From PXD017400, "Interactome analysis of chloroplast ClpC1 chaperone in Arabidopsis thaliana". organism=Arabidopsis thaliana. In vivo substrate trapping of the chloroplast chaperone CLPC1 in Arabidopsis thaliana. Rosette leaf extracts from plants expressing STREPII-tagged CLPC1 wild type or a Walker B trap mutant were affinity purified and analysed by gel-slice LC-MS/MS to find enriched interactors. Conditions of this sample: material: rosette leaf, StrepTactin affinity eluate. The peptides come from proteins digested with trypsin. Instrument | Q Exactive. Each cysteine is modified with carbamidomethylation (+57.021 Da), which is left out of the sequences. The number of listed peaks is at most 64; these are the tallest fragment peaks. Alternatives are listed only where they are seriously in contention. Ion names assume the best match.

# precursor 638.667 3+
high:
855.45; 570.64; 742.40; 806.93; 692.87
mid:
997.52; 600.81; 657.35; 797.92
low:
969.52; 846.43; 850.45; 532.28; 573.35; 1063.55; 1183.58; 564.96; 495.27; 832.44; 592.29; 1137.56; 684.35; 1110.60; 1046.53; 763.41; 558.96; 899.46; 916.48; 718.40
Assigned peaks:
- 532.28: y8²⁺
- 570.64: y14³⁺
- 573.35: y4
- 592.29: y9-NH3²⁺
- 600.81: y9²⁺
- 657.35: y10²⁺
- 684.35: y11-NH3²⁺
- 692.87: y11²⁺
- 742.40: y12²⁺
- 797.92: y13-H2O²⁺
- 806.93: y13²⁺
- 846.43: y14-H2O²⁺
- 855.45: y14²⁺
- 899.46: y7-NH3
- 916.48: y7
- 1046.53: y8-NH3
- 1063.55: y8
- 1183.58: y9-NH3
Sequence: GFPEVALHFVEDERIR
Posterior probability: 0.99
Chemical formula: C87H132N24O25
Matched intensity: 87%
Bond coverage: 9 of 15